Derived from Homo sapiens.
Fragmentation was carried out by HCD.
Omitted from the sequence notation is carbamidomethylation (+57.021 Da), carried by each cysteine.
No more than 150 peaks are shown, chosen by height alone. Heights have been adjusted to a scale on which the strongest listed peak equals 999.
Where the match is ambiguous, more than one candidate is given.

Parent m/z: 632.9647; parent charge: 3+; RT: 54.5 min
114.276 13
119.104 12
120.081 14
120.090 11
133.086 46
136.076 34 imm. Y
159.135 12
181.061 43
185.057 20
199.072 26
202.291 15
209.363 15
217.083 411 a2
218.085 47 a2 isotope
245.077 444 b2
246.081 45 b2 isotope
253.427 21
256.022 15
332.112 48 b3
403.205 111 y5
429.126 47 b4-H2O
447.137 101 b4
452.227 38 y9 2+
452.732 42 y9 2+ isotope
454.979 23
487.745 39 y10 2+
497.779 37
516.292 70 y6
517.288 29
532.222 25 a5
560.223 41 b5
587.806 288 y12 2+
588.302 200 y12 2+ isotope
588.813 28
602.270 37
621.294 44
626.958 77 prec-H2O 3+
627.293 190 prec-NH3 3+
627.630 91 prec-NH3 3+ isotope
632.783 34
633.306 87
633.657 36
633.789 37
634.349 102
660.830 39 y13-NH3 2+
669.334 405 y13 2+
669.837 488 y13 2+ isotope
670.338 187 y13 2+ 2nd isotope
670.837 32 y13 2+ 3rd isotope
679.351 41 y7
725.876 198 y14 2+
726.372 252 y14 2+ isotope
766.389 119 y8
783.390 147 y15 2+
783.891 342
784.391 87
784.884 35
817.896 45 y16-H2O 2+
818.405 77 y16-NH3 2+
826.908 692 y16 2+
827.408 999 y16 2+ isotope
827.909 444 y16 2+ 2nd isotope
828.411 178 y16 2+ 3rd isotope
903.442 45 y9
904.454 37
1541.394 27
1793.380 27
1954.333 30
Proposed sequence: DESDLYSLAHSYLGGGGR
Match confidence: 0.99
PTMs: none | Elemental formula: C81H121N23O30 | Theoretical neutral mass: 1895.8650 Da | Precursor mass error: +3.8 ppm | Cleavages seen: 11 of 17 | Order not fixed by the main ion series: D1-E2, S7-L8, G14-R18